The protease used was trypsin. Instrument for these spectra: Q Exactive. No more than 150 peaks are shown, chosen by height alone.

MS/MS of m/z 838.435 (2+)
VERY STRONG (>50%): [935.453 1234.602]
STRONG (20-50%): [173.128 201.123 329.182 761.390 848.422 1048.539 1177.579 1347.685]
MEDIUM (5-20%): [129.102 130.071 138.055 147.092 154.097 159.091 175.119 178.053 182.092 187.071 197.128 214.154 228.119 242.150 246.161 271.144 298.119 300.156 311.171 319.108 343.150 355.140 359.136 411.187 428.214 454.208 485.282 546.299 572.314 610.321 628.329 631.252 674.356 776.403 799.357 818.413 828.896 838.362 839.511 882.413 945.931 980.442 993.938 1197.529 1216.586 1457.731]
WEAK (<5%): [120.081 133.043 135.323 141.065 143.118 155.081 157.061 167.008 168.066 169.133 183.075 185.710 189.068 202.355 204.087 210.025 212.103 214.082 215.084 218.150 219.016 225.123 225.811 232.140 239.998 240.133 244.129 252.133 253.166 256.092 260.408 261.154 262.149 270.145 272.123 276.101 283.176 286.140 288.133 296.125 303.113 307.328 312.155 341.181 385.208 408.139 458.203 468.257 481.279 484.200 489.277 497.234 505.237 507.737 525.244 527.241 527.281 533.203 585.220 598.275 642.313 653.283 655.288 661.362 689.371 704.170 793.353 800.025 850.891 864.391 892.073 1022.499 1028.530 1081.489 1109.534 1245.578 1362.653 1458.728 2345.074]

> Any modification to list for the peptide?
No, there is none to report.

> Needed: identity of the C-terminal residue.
Residue: arginine (R).

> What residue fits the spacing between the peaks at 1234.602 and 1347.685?
The gap equals 113.083 and corresponds to leucine or isoleucine (L/I), which has a residue mass of 113.084.

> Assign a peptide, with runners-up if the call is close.
1) SIQIGEISSSQGGSVAR: almost certain, 99%

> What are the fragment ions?
175.119 [y1], 489.277 [y5], 546.299 [y6], 674.356 [y7], 761.390 [y8], 848.422 [y9], 935.453 [y10], 1048.539 [y11], 1177.579 [y12], 1234.602 [y13], 1347.685 [y14], 201.123 [b2], 329.182 [b3], 628.329 [b6], 1216.586 [y13-H2O], 1457.731 [y15-H2O], 311.171 [b3-H2O], 312.155 [b3-NH3], 481.279 [b5-H2O], 610.321 [b6-H2O], 173.128 [a2], 187.071 [internal-GE], 214.154 [internal-IQ-CO], 242.150 [internal-IQ], 244.129 [internal-GSV], 300.156 [internal-IGE], 428.214 [internal-QIGE], 1458.728 [y15-H2O isotope]

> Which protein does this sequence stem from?
Spatacsin C-terminal domain-containing protein (LOC112288036, A0A2K1JYX4, Physcomitrium patens), residues 2699 to 2715 (not unique: other genes encoding it, 1).

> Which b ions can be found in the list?
b2, b3 and b6.

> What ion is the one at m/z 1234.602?
Peak m/z 1234.602 -> y13: the last 13 residues (GEISSSQGGSVAR), charge 1+.

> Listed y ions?
y1, y5, y6, y7, y8, y9, y10, y11, y12, y13 and y14.